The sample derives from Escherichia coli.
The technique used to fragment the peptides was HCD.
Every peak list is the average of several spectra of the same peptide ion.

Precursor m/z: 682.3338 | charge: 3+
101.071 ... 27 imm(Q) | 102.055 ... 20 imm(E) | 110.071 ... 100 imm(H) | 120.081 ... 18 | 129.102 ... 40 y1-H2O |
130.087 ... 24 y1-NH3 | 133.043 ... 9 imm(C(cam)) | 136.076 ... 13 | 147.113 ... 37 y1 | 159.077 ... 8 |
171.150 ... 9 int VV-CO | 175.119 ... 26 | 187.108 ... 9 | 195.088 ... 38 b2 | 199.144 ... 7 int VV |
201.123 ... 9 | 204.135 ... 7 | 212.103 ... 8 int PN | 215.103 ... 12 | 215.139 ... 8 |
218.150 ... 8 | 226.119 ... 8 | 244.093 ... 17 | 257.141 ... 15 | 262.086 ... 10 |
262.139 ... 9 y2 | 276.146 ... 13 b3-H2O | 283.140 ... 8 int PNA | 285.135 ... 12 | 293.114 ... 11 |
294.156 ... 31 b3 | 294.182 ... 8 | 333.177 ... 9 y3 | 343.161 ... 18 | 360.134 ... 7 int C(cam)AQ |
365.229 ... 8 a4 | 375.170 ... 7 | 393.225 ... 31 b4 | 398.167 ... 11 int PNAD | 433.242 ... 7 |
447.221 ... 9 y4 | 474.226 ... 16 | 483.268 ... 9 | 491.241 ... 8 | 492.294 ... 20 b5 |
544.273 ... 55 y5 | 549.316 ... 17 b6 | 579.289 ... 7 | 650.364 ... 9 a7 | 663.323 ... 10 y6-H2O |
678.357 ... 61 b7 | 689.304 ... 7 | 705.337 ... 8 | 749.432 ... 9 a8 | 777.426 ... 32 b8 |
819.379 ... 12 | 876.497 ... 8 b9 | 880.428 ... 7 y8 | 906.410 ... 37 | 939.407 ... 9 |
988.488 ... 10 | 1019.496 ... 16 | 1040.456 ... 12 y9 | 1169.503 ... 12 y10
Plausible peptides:
  HGVVVGEVVEC(cam)AQHPNADK [99%]
PTMs: carbamidomethylation on C11 | Calculated mass: 2043.9796 Da | Backbone bonds with an ion: 15 of 18 | Protein match: Phenylalanine--tRNA ligase beta subunit (pheT, P07395) | Location: 43-61 | Organism: Escherichia coli